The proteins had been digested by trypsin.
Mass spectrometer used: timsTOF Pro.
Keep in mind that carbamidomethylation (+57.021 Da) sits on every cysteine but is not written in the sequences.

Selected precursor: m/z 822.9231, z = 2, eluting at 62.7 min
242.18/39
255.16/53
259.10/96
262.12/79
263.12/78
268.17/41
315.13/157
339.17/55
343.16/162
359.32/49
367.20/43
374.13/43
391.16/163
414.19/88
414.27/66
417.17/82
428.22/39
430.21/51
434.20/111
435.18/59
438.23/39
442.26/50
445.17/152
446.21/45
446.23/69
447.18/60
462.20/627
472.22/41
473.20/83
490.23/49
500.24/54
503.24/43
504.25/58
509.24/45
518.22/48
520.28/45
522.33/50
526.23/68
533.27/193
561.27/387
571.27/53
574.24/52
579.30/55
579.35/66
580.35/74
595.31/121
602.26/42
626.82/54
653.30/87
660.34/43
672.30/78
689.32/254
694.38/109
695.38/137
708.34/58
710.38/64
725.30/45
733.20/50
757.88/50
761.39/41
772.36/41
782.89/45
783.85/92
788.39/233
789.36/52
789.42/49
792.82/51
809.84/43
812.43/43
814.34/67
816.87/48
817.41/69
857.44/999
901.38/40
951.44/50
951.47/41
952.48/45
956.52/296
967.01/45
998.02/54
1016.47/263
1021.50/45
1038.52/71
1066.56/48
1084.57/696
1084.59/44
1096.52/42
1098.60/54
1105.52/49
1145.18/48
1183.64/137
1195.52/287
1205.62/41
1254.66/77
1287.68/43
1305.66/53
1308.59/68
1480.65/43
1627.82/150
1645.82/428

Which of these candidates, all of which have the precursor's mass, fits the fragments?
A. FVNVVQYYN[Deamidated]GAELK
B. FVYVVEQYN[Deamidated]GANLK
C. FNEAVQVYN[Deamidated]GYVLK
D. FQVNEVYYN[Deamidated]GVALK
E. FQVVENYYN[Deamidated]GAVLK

Select C (FNEAVQVYN[Deamidated]GYVLK).

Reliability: confident
Fragment matches: 262.12 -> b2+; 315.13 -> internal-NEA; 374.13 -> b3-NH3+; 391.16 -> b3+; 428.22 -> internal-EAVQ; 434.20 -> a4+; 445.17 -> b4-NH3+; 462.20 -> b4+; 522.33 -> y4+; 533.27 -> a5+; 561.27 -> b5+; 579.35 -> y5+; 672.30 -> b6-NH3+; 689.32 -> b6+; 694.38 -> y6+; 788.39 -> b7+; 857.44 -> y7+; 951.47 -> b8+; 952.48 -> b8+ M+1; 956.52 -> y8+; 1084.57 -> y9+; 1183.64 -> y10+; 1254.66 -> y11+